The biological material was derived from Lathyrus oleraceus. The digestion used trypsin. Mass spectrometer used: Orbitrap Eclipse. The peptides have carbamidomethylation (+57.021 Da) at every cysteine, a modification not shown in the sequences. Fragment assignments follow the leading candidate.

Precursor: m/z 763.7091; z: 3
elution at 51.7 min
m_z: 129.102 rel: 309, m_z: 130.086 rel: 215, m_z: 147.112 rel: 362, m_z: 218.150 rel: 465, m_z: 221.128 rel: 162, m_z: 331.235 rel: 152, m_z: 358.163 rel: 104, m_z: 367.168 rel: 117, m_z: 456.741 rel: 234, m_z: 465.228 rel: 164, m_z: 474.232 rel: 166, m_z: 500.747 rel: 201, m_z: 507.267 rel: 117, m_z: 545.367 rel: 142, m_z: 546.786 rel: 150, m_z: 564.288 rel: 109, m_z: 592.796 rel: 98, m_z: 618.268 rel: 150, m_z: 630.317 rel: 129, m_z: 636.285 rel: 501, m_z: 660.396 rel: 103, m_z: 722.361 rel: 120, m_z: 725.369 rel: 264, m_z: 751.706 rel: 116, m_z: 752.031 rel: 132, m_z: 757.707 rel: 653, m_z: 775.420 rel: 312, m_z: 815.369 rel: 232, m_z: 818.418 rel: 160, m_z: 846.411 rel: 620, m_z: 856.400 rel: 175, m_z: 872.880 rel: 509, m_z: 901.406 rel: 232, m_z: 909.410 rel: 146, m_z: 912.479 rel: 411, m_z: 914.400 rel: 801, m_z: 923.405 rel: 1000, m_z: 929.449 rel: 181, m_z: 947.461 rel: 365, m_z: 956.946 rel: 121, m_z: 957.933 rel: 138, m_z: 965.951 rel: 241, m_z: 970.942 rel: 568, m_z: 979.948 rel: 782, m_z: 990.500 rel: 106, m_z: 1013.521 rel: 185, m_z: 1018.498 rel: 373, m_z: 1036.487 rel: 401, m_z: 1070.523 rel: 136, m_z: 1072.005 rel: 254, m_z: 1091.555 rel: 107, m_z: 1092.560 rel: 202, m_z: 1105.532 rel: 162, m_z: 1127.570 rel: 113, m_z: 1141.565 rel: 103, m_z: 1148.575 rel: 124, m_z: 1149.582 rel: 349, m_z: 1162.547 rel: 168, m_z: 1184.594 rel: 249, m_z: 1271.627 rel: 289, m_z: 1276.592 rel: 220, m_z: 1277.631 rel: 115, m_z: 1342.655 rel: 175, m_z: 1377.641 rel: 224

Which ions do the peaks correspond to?
147.112 is y1 +K; 218.150 is y2 +A; 331.235 is y3 +L; 545.367 is y5 +TL; 660.396 is y6 +D; 775.420 is y7 +D; 912.479 is y8 +H; 456.741 is y8++; 1013.521 is y9 +T; 507.267 is y9++; 1127.570 is y10 +N; 564.288 is y10++; 1184.594 is y11 +G; 592.796 is y11++; 1271.627 is y12 +S; 1342.655 is y13 +A; 722.361 is y14++ +T; 725.369 is y20+++; 367.168 is b6++; 846.411 is b7 +L; 947.461 is b8 +T; 474.232 is b8++; 1018.498 is b9 +A; 1105.532 is b10 +S; 1162.547 is b11 +G; 1276.592 is b12 +N; 1377.641 is b13 +T; 815.369 is b15++ +HD; 872.880 is b16++ +D; 923.405 is b17++ +T; 979.948 is b18++ +L; 1036.487 is b19++ +L; 1072.005 is b20++ +A; 129.102 is y1-H2O; 130.086 is y1-NH3; 818.418 is y16-H2O++; 618.268 is b5-H2O; 358.163 is b6-H2O++; 929.449 is b8-H2O; 465.228 is b8-H2O++; 500.747 is b9-H2O++; 914.400 is b17-H2O++; 970.942 is b18-H2O++; 990.500 is a9; 757.707 is precursor-H2O+++

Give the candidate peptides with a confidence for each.
1. DRYNSPLTASGNTHDDTLLAK (99%)